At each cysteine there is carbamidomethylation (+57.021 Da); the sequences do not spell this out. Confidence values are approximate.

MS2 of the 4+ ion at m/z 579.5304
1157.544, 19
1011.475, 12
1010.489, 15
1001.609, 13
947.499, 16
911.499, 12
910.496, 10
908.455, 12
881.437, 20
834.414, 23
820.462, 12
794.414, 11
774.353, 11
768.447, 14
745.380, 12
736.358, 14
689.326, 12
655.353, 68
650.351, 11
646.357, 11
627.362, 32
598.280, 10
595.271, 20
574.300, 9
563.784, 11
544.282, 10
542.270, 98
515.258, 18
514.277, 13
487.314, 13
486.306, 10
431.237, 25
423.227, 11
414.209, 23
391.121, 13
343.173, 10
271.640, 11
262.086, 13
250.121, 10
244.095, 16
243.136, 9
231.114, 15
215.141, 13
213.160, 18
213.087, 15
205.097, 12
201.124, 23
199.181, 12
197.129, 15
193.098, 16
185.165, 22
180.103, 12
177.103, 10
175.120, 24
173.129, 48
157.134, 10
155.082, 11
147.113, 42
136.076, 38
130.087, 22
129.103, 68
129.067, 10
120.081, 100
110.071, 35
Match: RGEAQLLM(+15.99)NEFESAKGDFEK
Conf.: 99%
Mods: oxidation on M8 | Monoisotopic mass: 2314.0900 Da | Explained intensity: 48% | Bond coverage: 13 of 19 | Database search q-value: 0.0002 | From protein: Peptidyl-prolyl cis-trans isomerase FKBP5 (FKBP5, Q13451) | Location: 357-376 | Organism: Homo sapiens | Precursor neutral mass: 2314.092 Da | Order taken from the database: R1-E3, M8-N9, A14-K15, G16-D17, F18-E19
Fragment assignments:
- immonium F, 120.081
- y1-H2O, 129.103
- y1-NH3, 130.087
- y1, 147.113
- b5^2, 271.640
- b3, 343.173
- b4, 414.209
- y3, 423.227
- a5, 514.277
- b9^2, 515.258
- b5, 542.270
- y5, 595.271
- a6, 627.362
- b6, 655.353
- b7, 768.447
- y7, 794.414
- y8, 881.437
- y9, 1010.489
- b18-H2O^2, 1011.475
- y10, 1157.544

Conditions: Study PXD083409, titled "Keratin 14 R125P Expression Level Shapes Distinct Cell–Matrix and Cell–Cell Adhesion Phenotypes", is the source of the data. The material is from Homo sapiens. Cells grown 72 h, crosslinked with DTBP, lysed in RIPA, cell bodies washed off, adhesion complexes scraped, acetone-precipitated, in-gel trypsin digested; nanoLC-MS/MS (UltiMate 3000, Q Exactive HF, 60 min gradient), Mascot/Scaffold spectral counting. Sample details: material: integrin adhesion complexes from keratinocytes; time: 72 h culture; extract: DTBP-crosslinked integrin adhesion complex isolation, in-gel trypsin digestion. Proteolysis was carried out with trypsin. The mass spectrometer used for acquisition was Q Exactive HF.